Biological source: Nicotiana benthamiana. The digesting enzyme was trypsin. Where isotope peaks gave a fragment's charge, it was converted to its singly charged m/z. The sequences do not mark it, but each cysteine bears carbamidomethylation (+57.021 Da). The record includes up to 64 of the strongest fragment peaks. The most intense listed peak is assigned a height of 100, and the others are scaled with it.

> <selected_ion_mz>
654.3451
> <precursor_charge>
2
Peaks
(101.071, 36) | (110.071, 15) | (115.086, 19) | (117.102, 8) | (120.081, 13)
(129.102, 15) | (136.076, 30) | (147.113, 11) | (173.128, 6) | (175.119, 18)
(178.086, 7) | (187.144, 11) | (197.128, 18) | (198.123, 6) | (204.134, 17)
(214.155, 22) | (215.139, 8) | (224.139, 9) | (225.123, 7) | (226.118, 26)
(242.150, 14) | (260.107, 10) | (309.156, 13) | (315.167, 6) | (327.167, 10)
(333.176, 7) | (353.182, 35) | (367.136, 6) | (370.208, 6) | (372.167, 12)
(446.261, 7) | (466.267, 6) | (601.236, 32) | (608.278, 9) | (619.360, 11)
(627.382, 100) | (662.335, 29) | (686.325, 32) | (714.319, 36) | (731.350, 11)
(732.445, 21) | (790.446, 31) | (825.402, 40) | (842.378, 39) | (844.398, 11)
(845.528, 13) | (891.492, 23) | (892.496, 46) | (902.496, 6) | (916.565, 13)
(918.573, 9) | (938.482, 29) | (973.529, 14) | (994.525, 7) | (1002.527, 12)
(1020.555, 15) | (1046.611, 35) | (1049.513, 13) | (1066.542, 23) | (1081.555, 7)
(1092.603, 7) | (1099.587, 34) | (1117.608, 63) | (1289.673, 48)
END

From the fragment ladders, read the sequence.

The precursor at m/z 654.3451, charge 2+, has a neutral mass of 1306.676 Da.

The y ions, taken from the C-terminus, build up from water plus a proton (19.018):
y1 147.113: +128.095 = K
y2 204.134: +57.021 = G
y3 333.176: +129.042 = E
y4 446.261: +113.085 = L/I
y6 662.335: +216.074 = a gap, perhaps D + T, or E + S
y7 825.402: +163.067 = Y
y8 938.482: +113.080 = L/I
y9 1066.542: +128.060 = Q
Interval from the last y ion to the full peptide (MH+): 241.14 = a gap, perhaps L/I + Q

b series, N-terminal residue first, counted from a proton (1.007):
b2 242.150: +241.143 = a gap, perhaps L/I + Q
b3 370.208: +128.058 = Q

So far the sequence reads [gap 241.143]QLY[gap 216.074]LEGK, with masses in place of the unread parts. Mass does not tell L from I, so L stands for either.

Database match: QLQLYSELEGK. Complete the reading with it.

QL weighs 241.143, for the gap of 241.143.
SE weighs 216.075, for the gap of 216.074.
Whole peptide: calculated 1306.677 Da, measured 1306.676.

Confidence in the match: 99%
Explained peaks:
101.071 → a1+
129.102 → y1-H2O+
136.076 → immonium Y
147.113 → y1+
204.134 → y2+
214.155 → a2+
224.139 → b2-H2O+
225.123 → b2-NH3+
242.150 → b2+
315.167 → y3-H2O+
333.176 → y3+
353.182 → b3-NH3+
370.208 → b3+
446.261 → y4+
466.267 → b4-NH3+
662.335 → y6+
825.402 → y7+
938.482 → y8+
1049.513 → y9-NH3+
1066.542 → y9+